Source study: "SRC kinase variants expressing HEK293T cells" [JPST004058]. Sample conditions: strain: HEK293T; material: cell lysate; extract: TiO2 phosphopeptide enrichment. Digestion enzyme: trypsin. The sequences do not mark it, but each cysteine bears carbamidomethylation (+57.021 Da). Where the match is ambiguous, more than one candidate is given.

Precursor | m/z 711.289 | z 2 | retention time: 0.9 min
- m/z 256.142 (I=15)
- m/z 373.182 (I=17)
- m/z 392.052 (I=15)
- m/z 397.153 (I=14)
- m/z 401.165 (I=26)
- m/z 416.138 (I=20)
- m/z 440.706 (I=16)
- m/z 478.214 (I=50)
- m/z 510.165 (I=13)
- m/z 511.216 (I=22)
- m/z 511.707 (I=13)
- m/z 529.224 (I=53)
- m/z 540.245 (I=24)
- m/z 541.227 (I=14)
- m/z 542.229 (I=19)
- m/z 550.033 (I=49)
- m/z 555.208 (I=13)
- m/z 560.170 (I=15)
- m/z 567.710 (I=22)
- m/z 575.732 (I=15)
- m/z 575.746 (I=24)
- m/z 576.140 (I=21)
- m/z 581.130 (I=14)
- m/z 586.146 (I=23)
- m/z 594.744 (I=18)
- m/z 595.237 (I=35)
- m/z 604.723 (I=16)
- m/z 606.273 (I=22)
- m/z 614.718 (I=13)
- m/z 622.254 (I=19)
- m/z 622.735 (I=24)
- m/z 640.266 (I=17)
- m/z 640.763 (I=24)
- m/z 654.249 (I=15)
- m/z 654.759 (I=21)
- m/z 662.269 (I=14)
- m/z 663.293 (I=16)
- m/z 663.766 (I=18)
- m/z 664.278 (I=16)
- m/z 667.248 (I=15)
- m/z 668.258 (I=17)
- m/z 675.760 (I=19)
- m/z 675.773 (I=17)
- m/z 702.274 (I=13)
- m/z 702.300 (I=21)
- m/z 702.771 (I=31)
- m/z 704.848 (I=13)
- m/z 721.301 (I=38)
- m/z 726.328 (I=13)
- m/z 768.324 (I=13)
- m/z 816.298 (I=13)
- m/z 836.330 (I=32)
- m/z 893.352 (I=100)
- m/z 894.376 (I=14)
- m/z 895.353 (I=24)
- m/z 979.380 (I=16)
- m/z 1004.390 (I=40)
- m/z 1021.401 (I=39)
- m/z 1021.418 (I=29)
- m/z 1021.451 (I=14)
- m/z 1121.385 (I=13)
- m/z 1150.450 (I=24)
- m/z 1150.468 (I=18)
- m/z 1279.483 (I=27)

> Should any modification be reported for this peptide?
No, none to report.

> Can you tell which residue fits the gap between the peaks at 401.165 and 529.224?
The peaks are 128.059 apart, matching glutamine (Q) with residue mass 128.059.

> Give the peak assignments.
478.214  y4
606.273  y5 +Q
721.301  y6 +D
836.330  y7 +D
893.352  y8 +G
1021.401  y9 +Q
511.216  y9^2+
1150.450  y10 +E
575.732  y10^2+
1279.483  y11 +E
675.773  y12^2+ +A
401.165  b4
529.224  b5 +Q
816.298  b8 +GDD
1004.390  y9-NH3
667.248  y12-NH3^2+
702.274  p-H2O^2+
702.771  p-NH3^2+

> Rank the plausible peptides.
AAEEQGDDQDSEK
Estimated probability: 99%

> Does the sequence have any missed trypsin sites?
No missed cleavages.

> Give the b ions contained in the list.
b4, b5 and b8.

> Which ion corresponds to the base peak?
m/z 893.352, ion y8, the last 8 residues (GDDQDSEK), charge 1+.

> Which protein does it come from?
Heterogeneous nuclear ribonucleoprotein U-like protein 2 (HNRNPUL2, Q1KMD3), residues 175 to 187.